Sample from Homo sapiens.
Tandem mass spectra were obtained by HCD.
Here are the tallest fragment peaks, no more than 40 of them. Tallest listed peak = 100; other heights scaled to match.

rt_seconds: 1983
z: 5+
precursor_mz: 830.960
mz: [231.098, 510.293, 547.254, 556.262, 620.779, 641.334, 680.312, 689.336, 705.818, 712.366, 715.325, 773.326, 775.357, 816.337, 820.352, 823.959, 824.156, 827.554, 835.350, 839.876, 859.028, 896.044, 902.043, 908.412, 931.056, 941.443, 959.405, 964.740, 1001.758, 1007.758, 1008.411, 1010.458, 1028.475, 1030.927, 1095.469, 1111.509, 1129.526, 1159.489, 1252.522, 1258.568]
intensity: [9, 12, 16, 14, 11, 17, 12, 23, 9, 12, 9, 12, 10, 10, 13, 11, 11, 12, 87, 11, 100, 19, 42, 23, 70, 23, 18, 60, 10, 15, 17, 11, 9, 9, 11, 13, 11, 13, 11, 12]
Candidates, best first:
1. TPTPLMANDSTETSEAGEEEEDHEGDSENKERMPFIQ (60%)
2. something else (40%)
Precursor neutral mass: 4149.764 Da
Interpreted peaks: 510.293 [b5], 641.334 [b6], 712.366 [b7], 827.554 [precursor-17^5], 941.443 [b9], 1010.458 [b10-18], 1028.475 [b10], 1095.469 [y18^2], 1111.509 [b11-18], 1129.526 [b11], 1258.568 [b12]